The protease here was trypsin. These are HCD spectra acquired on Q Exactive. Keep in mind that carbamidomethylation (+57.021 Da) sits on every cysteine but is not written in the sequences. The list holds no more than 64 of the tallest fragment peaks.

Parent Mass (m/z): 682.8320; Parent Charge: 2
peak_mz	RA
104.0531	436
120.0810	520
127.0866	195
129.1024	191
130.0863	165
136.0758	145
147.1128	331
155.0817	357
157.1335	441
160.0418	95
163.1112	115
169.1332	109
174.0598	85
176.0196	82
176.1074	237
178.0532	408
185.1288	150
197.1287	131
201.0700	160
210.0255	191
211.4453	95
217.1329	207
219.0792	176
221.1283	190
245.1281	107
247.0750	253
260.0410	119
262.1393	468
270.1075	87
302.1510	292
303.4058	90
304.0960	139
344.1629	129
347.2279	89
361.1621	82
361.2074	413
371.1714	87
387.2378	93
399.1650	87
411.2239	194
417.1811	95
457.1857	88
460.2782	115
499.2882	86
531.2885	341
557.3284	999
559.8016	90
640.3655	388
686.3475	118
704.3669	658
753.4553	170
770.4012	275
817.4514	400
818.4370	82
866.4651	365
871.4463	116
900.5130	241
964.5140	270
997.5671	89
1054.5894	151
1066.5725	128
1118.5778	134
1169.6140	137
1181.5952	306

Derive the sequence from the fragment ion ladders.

At charge 2+, a precursor m/z of 682.8320 gives a neutral mass of 1363.649 Da.

We read the y series from the C-terminus, starting from water plus a proton (19.018):
y1 147.1128: +128.0950 = K
y2 262.1393: +115.0265 = D
y3 361.2074: +99.0681 = V
y4 460.2782: +99.0708 = V
y5 557.3284: +97.0502 = P
y6 704.3669: +147.0385 = M(+15.99)
y7 817.4514: +113.0845 = L/I
y8 964.5140: +147.0626 = F
y10 1118.5778: +154.0638 = possibly G + P
Last y ion to whole peptide (MH+): 246.08 = possibly D + M

b ladder from the N-terminus, baseline proton = 1.007:
b2 247.0750: +246.0677 = possibly D + M
b3 304.0960: +57.0210 = G

Joining the ladders at b 304.0960 and y 964.5140: 97.05 = P

Combined: <gap 246.0677>GPFLM(ox)PVVDK. These steps give only the mass of each gap. L = Leu or Ile.

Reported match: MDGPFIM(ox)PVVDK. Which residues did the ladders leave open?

MD accounts for the 246.0677 gap (calc. 246.067).
The peptide's calculated mass is 1363.652 Da.

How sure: 99%
Fragment assignments:
- 104.0531: Imm-M
- 120.0810: Imm-F
- 127.0866: internal-GP-CO
- 129.1024: y1-H2O
- 130.0863: y1-NH3
- 147.1128: y1
- 155.0817: internal-GP
- 169.1332: internal-PV-CO
- 197.1287: internal-PV
- 217.1329: internal-PF-CO
- 219.0792: a2
- 245.1281: internal-PF
- 247.0750: b2
- 262.1393: y2
- 270.1075: internal-DGP
- 302.1510: internal-GPF
- 304.0960: b3
- 344.1629: internal-M(ox)PV
- 361.2074: y3
- 411.2239: internal-PVVD
- 460.2782: y4
- 499.2882: y9-CH4SO++
- 531.2885: y9++
- 557.3284: y5
- 559.8016: y10++
- 640.3655: y6-CH4SO
- 686.3475: y6-H2O
- 704.3669: y6
- 753.4553: y7-CH4SO
- 817.4514: y7
- 900.5130: y8-CH4SO
- 964.5140: y8
- 997.5671: y9-CH4SO
- 1054.5894: y10-CH4SO
- 1118.5778: y10
- 1169.6140: y11-CH4SO